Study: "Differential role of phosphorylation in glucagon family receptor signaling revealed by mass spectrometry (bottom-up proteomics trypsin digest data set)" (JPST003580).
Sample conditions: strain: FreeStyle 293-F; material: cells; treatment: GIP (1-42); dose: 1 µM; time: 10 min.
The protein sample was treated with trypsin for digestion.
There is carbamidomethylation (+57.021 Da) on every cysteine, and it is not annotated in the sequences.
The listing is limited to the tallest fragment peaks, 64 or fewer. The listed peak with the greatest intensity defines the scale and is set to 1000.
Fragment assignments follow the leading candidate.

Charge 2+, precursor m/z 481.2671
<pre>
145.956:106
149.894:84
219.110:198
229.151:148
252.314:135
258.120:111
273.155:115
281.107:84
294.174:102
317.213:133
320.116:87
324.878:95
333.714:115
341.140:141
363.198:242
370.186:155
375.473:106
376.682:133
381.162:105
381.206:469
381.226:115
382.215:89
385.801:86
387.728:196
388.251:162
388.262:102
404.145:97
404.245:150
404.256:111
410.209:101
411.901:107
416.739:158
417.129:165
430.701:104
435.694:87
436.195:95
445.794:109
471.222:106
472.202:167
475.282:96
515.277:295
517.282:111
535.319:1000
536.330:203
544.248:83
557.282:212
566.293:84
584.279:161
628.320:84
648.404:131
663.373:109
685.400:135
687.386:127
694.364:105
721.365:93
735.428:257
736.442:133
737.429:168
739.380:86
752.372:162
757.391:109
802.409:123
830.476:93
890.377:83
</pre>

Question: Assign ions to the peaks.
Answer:
317.213 → y3 +VAK
388.251 → y4 +A
535.319 → y5 +F
648.404 → y6 +L
735.428 → y7 +S
416.739 → y8^2+ +P

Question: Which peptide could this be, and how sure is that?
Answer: EPSLFAVAK
Match confidence: 99%